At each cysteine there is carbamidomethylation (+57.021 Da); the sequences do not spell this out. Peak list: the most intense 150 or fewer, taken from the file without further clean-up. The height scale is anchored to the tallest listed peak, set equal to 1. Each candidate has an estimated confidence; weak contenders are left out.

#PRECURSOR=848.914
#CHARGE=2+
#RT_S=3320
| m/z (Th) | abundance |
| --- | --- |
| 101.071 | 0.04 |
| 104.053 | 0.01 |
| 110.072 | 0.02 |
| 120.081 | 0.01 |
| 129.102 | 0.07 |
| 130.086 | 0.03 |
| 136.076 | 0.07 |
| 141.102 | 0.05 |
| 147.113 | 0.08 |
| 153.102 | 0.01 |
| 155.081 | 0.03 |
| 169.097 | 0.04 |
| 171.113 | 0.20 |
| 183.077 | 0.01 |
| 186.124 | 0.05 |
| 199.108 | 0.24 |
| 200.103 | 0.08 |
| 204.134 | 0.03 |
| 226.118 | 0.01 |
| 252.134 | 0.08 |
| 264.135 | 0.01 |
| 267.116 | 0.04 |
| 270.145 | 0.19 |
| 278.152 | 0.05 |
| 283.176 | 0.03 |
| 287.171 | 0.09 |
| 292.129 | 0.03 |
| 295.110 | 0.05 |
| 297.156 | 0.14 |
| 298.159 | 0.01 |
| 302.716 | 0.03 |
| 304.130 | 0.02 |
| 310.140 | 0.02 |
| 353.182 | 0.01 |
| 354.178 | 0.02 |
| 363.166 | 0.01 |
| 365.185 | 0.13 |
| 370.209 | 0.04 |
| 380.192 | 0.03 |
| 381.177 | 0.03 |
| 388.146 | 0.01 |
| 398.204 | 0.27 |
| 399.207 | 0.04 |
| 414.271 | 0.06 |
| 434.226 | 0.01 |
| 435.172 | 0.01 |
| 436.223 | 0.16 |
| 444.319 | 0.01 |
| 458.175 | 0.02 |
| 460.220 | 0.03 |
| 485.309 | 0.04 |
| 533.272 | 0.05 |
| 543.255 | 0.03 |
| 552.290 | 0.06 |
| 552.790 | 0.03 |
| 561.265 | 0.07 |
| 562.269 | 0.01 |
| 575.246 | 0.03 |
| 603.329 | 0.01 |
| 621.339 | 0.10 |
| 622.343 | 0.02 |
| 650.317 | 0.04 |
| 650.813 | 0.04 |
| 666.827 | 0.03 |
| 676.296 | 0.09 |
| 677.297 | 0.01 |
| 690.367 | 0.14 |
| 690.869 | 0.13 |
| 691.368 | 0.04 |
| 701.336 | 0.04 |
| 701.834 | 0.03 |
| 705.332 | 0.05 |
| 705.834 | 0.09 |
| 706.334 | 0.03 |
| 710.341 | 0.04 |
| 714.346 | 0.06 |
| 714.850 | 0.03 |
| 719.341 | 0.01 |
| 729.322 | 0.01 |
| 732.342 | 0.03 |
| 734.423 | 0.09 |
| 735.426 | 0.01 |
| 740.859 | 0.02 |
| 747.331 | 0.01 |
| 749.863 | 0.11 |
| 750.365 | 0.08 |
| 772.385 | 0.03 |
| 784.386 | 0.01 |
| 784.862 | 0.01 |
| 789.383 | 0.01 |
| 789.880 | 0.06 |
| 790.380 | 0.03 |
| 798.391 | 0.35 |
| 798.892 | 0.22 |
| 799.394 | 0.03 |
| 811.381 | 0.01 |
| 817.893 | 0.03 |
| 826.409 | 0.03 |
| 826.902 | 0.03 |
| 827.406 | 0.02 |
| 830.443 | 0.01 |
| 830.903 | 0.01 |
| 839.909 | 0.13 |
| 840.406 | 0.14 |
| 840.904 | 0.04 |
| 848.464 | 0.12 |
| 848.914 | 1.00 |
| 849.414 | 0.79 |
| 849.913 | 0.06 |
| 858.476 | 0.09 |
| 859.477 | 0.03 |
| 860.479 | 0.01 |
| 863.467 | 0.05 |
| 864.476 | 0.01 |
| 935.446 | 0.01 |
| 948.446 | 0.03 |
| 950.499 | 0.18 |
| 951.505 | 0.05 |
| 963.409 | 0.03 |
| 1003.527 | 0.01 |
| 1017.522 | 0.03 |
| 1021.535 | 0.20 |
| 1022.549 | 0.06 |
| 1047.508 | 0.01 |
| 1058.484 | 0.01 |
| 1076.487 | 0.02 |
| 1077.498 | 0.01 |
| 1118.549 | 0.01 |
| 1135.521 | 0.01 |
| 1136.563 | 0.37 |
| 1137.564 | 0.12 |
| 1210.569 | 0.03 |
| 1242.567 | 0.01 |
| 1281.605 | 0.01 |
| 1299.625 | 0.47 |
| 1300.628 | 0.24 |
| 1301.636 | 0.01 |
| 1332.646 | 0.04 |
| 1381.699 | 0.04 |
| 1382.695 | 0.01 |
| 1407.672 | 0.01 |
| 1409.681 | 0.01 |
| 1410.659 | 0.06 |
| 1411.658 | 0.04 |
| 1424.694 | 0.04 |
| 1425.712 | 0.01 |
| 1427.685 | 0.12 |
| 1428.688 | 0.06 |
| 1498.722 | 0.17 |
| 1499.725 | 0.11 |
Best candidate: TPAQYDASELKASMKG, 0.99
Modified residues: none; Elemental formula: C72H117N19O26S; Matched intensity: 77%; Backbone bonds with an ion: 11 of 15; Measured neutral mass: 1695.813 Da; Stretches of unproven order: K11-M14, K15-G16
Identified fragments:
848.914 precursor 2+
849.414 precursor 2+ M+1
1299.625 y12
1136.563 y11
798.391 y15 2+
398.204 b4
1300.628 y12 M+1
199.108 b2
798.892 y15 2+ M+1
1021.535 y10
171.113 a2
270.145 b3
950.499 y9
1498.722 y14
297.156 int PAQ
840.406 precursor-H2O 2+ M+1
839.909 precursor-H2O 2+
1427.685 y13
1137.564 y11 M+1
1499.725 y14 M+1
749.863 y14 2+
621.339 y6
705.834 y13-NH3 2+
287.171 int KAS
734.423 y7
676.296 b6
750.365 y14 2+ M+1
252.134 b3-H2O
200.103 int AQ
136.076 Y immonium
561.265 b5
1428.688 y13 M+1
789.880 y15-NH3 2+
849.913 precursor 2+ M+2
1410.659 y13-NH3
714.346 y13 2+
186.124 y2-H2O
863.467 y8
141.102 int PA-CO
533.272 a5
951.505 y9 M+1
169.097 int PA
370.209 a4
101.071 Q immonium
650.317 y12 2+
840.904 precursor-H2O 2+ M+2
650.813 y12 2+ M+1
399.207 b4 M+1
1411.658 y13-NH3 M+1
575.246 int PAQYD
381.177 b4-NH3
790.380 y15-NH3 2+ M+1
706.334 y13-NH3 2+ M+1
963.409 b9
460.220 int PAQY
292.129 int QY
799.394 y15 2+ M+2
204.134 y2
543.255 b5-H2O
714.850 y13 2+ M+1
380.192 b4-H2O
622.343 y6 M+1
740.859 y14-H2O 2+
1076.487 b10
1301.636 y12 M+2
363.166 int AQY
264.135 int QY-CO
104.053 M immonium
864.476 y8 M+1
789.383 y15-H2O 2+
562.269 b5 M+1
1118.549 y11-H2O
729.322 b7-H2O
1077.498 b10 M+1
1003.527 y10-H2O
603.329 y6-H2O
735.426 y7 M+1
1058.484 b10-H2O
719.341 a7
747.331 b7
1409.681 y13-H2O
298.159 int PAQ M+1
677.297 b6 M+1
1281.605 y12-H2O

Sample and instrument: Derived from Homo sapiens. Sample conditions: material: saliva; clinical group: healthy; fraction: 8. How were the ions fragmented? By HCD.